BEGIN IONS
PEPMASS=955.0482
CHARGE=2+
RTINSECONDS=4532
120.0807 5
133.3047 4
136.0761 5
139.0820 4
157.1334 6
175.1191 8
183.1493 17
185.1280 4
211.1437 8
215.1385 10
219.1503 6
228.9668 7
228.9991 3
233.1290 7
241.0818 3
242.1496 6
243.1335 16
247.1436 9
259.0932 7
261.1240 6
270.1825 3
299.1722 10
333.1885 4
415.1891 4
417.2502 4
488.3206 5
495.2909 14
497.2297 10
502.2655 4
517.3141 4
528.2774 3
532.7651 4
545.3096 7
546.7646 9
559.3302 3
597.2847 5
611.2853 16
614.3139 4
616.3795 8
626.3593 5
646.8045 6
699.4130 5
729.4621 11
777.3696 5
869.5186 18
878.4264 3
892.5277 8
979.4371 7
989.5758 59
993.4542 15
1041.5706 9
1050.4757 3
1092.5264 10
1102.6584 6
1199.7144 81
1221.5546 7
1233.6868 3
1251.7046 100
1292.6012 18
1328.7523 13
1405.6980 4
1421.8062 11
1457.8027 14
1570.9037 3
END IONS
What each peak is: 175.1191 -> y1 +R | 333.1885 -> y3 +AS | 699.4130 -> y7 | 869.5186 -> y9 +GL | 1041.5706 -> y11 +GD | 1251.7046 -> y13 +PI | 626.3593 -> y13(2+) | 1421.8062 -> y15 +GI | 247.1436 -> b2 +VF | 545.3096 -> b5 +LQG | 1233.6868 -> y13-H2O | 528.2774 -> b5-NH3 | 219.1503 -> a2 | 517.3141 -> a5 | 299.1722 -> LQG internal | 120.0807 -> imm(F)
Best match: VFLQGIPIGDGLGPLVASR, very strong
Elemental formula: C88H145N23O24; Mass error: -0.8 ppm; Precursor neutral mass: 1908.082 Da; Residues whose order the peaks leave open: V1-F2, L3-Q4, P7-I8, G9-D10, G11-L12, G13-V16, A17-S18

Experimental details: The sample: organism: Metallosphaera javensis and Candidatus Micrarchaeota ARM-1; material: whole cells; treatment: co-culture with symbiont ARM-1. Enzymatic digestion was performed using trypsin. Mass spectrometer Orbitrap Exploris 480, fragmentation HCD.